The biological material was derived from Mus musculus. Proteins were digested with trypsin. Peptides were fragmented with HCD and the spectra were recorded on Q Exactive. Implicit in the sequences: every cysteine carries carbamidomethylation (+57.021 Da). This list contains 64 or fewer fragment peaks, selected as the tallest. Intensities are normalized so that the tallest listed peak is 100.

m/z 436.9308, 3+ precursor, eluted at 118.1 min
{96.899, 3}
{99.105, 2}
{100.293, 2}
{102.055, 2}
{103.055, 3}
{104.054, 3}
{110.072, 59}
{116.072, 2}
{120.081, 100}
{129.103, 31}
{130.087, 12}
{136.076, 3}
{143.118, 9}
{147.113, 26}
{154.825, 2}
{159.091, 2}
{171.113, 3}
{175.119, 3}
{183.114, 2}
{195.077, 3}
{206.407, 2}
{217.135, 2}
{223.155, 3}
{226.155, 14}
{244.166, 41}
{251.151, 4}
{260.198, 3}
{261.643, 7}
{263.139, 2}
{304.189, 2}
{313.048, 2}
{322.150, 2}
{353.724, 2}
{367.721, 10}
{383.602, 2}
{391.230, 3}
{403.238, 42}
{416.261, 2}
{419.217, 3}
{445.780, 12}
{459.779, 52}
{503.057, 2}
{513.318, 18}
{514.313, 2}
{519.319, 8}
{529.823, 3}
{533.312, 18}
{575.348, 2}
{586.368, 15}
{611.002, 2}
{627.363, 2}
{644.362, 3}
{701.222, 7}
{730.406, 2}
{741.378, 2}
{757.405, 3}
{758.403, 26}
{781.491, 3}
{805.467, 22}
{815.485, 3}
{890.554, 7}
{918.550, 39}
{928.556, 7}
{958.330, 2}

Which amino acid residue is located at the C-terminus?
Lysine [K].

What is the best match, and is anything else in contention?
HLDRIVALFPK - high

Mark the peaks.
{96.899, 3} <unassigned>
{99.105, 2} <unassigned>
{100.293, 2} <unassigned>
{102.055, 2} <unassigned>
{103.055, 3} <unassigned>
{104.054, 3} <unassigned>
{110.072, 59} <imm(H)>
{116.072, 2} <unassigned>
{120.081, 100} <imm(F)>
{129.103, 31} <y1-H2O>
{130.087, 12} <y1-NH3>
{136.076, 3} <unassigned>
{143.118, 9} <internal-VA-CO>
{147.113, 26} <y1>
{154.825, 2} <unassigned>
{159.091, 2} <unassigned>
{171.113, 3} <internal-VA>
{175.119, 3} <unassigned>
{183.114, 2} <unassigned>
{195.077, 3} <unassigned>
{206.407, 2} <unassigned>
{217.135, 2} <unassigned>
{223.155, 3} <a2>
{226.155, 14} <y2-H2O>
{244.166, 41} <y2>
{251.151, 4} <b2>
{260.198, 3} <unassigned>
{261.643, 7} <b4++>
{263.139, 2} <unassigned>
{304.189, 2} <unassigned>
{313.048, 2} <unassigned>
{322.150, 2} <unassigned>
{353.724, 2} <unassigned>
{367.721, 10} <b6++>
{383.602, 2} <unassigned>
{391.230, 3} <y3>
{403.238, 42} <b7++>
{416.261, 2} <unassigned>
{419.217, 3} <unassigned>
{445.780, 12} <unassigned>
{459.779, 52} <b8++>
{503.057, 2} <unassigned>
{513.318, 18} <unassigned>
{514.313, 2} <unassigned>
{519.319, 8} <unassigned>
{529.823, 3} <y9++>
{533.312, 18} <b9++>
{575.348, 2} <y5>
{586.368, 15} <y10++>
{611.002, 2} <unassigned>
{627.363, 2} <unassigned>
{644.362, 3} <unassigned>
{701.222, 7} <unassigned>
{730.406, 2} <unassigned>
{741.378, 2} <unassigned>
{757.405, 3} <unassigned>
{758.403, 26} <unassigned>
{781.491, 3} <unassigned>
{805.467, 22} <b7>
{815.485, 3} <unassigned>
{890.554, 7} <a8>
{918.550, 39} <b8>
{928.556, 7} <unassigned>
{958.330, 2} <unassigned>

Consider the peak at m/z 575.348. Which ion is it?
At m/z 575.348 the ion is y5, which denotes the last 5 residues (ALFPK), charge 1+.

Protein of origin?
Glycogen phosphorylase, liver form (Pygl, Q9ET01), residues 411 to 421.

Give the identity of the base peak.
m/z 120.081 represents imm(F), namely the immonium ion of phenylalanine.